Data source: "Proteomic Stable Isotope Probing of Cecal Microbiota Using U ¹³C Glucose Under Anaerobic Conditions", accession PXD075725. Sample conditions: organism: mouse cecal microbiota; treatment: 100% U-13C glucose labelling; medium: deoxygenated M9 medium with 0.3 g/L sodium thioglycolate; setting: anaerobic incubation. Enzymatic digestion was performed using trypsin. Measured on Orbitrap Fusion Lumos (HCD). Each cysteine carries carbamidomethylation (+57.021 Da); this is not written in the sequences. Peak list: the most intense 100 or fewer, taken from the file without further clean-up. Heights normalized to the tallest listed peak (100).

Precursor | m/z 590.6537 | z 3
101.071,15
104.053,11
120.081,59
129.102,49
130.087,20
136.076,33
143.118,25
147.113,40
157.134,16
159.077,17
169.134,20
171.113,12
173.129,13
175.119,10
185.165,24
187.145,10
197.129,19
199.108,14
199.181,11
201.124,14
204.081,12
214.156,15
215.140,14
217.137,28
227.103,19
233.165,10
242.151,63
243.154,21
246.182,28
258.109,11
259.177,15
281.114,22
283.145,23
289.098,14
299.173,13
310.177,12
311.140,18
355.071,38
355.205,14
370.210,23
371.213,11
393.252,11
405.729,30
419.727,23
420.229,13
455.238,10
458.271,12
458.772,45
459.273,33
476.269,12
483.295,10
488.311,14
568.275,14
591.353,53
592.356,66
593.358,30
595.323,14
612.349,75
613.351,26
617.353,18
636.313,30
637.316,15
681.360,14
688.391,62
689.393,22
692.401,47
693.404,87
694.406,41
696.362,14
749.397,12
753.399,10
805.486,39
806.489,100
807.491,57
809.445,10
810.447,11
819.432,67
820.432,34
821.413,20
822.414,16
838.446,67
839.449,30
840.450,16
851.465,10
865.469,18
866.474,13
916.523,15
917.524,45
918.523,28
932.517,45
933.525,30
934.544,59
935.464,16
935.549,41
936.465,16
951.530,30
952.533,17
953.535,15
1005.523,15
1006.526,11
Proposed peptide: VIRENPELMAELEVK, probability 99%
PTMs: none
Calculated mass: 1768.9393 Da
Precursor mass error: -0.0 ppm
Bond coverage: 9 of 14
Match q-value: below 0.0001
Ion assignments:
- 104.053: immonium M
- 129.102: y1-H2O
- 130.087: y1-NH3
- 147.113: y1
- 185.165: a2
- 246.182: y2
- 355.205: b6^2
- 419.727: b7^2
- 420.229: b7^2 13C
- 476.269: b8^2
- 488.311: y4
- 595.323: b5-NH3
- 612.349: b5
- 613.351: b5 13C
- 617.353: y5
- 688.391: y6
- 689.393: y6 13C
- 810.447: a7
- 819.432: y7
- 820.432: y7 13C
- 821.413: b7-NH3
- 822.414: b7-NH3 13C
- 838.446: b7
- 839.449: b7 13C
- 840.450: b7 13C2
- 932.517: y8
- 933.525: y8 13C
- 951.530: b8
- 952.533: b8 13C
- 953.535: b8 13C2